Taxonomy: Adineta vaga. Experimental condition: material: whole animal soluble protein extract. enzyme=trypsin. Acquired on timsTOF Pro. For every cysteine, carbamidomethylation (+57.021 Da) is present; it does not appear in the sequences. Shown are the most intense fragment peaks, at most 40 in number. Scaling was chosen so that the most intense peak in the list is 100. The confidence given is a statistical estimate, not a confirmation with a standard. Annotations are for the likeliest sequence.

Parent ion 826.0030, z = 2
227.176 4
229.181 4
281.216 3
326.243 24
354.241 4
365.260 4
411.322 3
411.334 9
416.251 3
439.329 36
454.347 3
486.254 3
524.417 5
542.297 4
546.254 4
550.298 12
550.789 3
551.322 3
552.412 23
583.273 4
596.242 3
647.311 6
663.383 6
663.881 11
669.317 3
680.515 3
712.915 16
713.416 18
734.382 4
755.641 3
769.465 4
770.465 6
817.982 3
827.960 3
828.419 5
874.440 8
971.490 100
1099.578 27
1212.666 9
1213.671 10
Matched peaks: y5 647.311, y7 +NL 874.440, y8 +P 971.490, y8²⁺ 486.254, y9 +K 1099.578, y9²⁺ 550.298, y10 +L 1212.666, y11²⁺ +I 663.383, y12²⁺ +V 712.915, y13²⁺ +L 769.465, b2 +IL 227.176, b3 +V 326.243, b4 +I 439.329, b5 +L 552.412, b6 +K 680.515, a4 411.334, internal VILK 454.347, y12²⁺ iso1 713.416, y10 iso1 1213.671
ID: ILVILKPNLT[+27.9949]DQQK, weak
Measured neutral mass: 1649.991 Da